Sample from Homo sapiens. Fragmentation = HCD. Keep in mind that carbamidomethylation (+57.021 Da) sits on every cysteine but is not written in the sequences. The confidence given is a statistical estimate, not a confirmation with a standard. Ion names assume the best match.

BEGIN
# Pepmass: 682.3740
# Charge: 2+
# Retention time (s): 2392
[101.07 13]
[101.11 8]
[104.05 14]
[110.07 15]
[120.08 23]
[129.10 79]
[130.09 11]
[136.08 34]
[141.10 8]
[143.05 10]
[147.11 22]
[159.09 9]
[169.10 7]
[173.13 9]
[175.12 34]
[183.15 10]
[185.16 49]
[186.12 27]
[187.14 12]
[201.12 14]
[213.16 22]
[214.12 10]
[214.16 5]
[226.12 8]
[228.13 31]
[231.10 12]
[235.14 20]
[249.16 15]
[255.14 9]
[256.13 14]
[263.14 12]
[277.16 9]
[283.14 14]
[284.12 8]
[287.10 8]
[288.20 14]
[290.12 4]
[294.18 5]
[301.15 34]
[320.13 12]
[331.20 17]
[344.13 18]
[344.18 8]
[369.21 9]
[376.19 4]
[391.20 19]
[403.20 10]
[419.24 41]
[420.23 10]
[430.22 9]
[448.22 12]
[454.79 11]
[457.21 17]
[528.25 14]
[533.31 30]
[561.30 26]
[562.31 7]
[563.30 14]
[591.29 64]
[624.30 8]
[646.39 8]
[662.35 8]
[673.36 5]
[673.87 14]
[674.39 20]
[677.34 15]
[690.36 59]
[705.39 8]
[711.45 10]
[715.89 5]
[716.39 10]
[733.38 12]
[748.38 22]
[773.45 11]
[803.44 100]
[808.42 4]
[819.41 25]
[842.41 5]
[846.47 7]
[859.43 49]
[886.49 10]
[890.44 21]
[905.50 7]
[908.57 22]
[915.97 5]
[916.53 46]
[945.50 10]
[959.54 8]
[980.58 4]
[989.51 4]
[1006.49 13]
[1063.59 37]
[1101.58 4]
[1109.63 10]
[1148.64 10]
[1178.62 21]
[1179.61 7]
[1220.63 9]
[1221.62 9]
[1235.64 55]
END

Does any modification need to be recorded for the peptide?
No, there is none to report.

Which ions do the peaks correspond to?
y7 803.44, y5 591.29, y6 690.36, y11 1235.64, internal LV-CO 185.16, y8 916.53, y3 419.24, y9 1063.59, y1 175.12, b3 301.15, a5 533.31, b2 186.12, b5 561.30, imm(F) 120.08, internal LV 213.16, y10 1178.62, b6 674.39, b3-H2O 283.14, imm(M) 104.05, b4 448.22, internal GDF 320.13, b7 773.45, b9 945.50, a6 646.39, b3-NH3 284.12, a1 101.11, b2-NH3 169.10, internal DFI 376.19

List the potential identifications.
1. KGDFILVGDLMR: near certain, 99%

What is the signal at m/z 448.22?
m/z 448.22 corresponds to b4, i.e. the first 4 residues (KGDF), charge 1+.